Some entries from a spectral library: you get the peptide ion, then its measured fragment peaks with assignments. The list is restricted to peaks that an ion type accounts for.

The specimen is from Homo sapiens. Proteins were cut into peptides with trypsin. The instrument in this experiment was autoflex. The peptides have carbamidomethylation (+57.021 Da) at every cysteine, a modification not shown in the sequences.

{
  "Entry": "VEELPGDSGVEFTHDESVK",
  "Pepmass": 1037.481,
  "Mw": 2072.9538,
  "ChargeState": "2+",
  "msms": [[229.12,68,"b2"],[270.11,57,"internal PGD"],[358.15,82,"b3"],[444.25,151,"y4-H2O"],[462.26,80,"y4"],[471.24,202,"b4"],[568.29,108,"b5"],[740.35,127,"b7"],[802.36,999,"y15^2"],[815.39,99,"y7"],[827.38,119,"b8"],[983.46,92,"b10"],[1028.47,126,"prec-H2O^2"],[1091.50,136,"y9"],[1112.50,70,"b11"],[1603.72,111,"y15"]]
}
Posterior probability: 99%

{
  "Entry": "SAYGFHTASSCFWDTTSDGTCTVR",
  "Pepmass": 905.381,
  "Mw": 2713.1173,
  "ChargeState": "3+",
  "msms": [[636.32,85,"y5"],[693.33,391,"y6"],[699.80,115,"y12^2"],[751.81,136,"b13^2"],[773.34,102,"y13^2"],[808.36,521,"y7"],[835.37,165,"b8"],[859.86,156,"b15^2"],[895.39,999,"y8"],[899.38,328,"prec-H2O^3"],[901.37,178,"b16-H2O^2"],[922.40,118,"b9"],[944.89,226,"b17-H2O^2"],[996.44,299,"y9"],[1026.42,130,"y18^2"],[1039.92,115,"b19^2"],[1090.43,94,"b20^2"],[1169.47,262,"b11"],[1194.51,93,"y11-H2O"],[1212.52,346,"y11"]]
}
Posterior probability: 99%

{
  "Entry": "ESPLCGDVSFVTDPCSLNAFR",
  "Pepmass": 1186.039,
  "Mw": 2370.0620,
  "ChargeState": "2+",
  "msms": [[322.19,82,"y2"],[371.17,176,"internal PLC"],[427.22,71,"b4"],[507.26,412,"y4"],[543.22,82,"internal PLCGD"],[569.23,82,"b5-H2O"],[707.39,71,"y6"],[759.28,164,"b7"],[840.35,115,"b8-H2O"],[858.37,270,"b8"],[927.38,74,"b9-H2O"],[945.40,340,"b9"],[964.47,999,"y8"],[1074.44,209,"b10-H2O"],[1078.00,529,"y19^2"],[1079.50,664,"y9"],[1092.47,79,"b10"],[1177.53,293,"prec-NH3^2"],[1180.54,97,"y10"],[1191.55,112,"b11"],[1279.60,221,"y11"],[1407.59,90,"b13"]]
}
Posterior probability: 99%

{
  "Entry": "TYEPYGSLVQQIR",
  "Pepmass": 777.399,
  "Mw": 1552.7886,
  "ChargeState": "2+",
  "msms": [[237.12,281,"a2"],[265.12,85,"b2"],[376.16,62,"b3-H2O"],[394.16,179,"b3"],[544.32,135,"y4"],[571.82,63,"y10-H2O^2"],[580.82,999,"y10^2"],[617.33,52,"internal PYGSLV"],[636.34,51,"y11-H2O^2"],[636.84,104,"y11-NH3^2"],[643.39,257,"y5"],[645.34,243,"y11^2"],[756.48,50,"y6"],[843.50,106,"y7"],[900.53,398,"y8"],[1063.59,108,"y9"],[1160.64,505,"y10"],[1161.65,520,"y10 M+1"]]
}
Posterior probability: 99%

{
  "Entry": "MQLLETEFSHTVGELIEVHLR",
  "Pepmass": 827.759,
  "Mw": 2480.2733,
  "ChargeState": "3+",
  "msms": [[260.10,490,"b2"],[355.18,146,"b3-H2O"],[356.16,127,"b3-NH3"],[373.19,233,"b3"],[425.26,197,"y3"],[486.27,175,"b4"],[524.33,190,"y4"],[615.31,191,"b5"],[653.36,166,"y5"],[701.88,118,"y12^2"],[766.46,342,"y6"],[822.09,315,"prec-NH3^3"],[879.55,180,"y7"],[883.46,214,"y15^2"],[990.01,238,"y17-NH3^2"],[998.51,738,"y17^2"],[999.01,999,"y17^2 M+1"],[1008.59,119,"y8"],[1055.04,474,"y18^2"],[1065.61,272,"y9"],[1111.59,934,"y19^2"],[1164.67,192,"y10"]]
}
Posterior probability: 99%

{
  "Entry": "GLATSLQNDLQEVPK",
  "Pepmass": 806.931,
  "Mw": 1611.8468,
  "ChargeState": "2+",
  "msms": [[242.11,153,"internal ATS-H2O"],[244.16,511,"y2"],[260.12,244,"internal ATS"],[343.23,156,"y3"],[412.22,408,"b5-H2O"],[525.30,275,"b6-H2O"],[600.34,251,"y5"],[712.88,151,"y13-H2O^2"],[713.42,211,"y6"],[721.86,514,"y13^2"],[797.93,300,"prec-H2O^2"],[828.46,398,"y7"],[900.43,161,"b9"],[942.48,960,"y8"],[1070.54,999,"y9"],[1183.64,742,"y10"]]
}
Posterior probability: 99%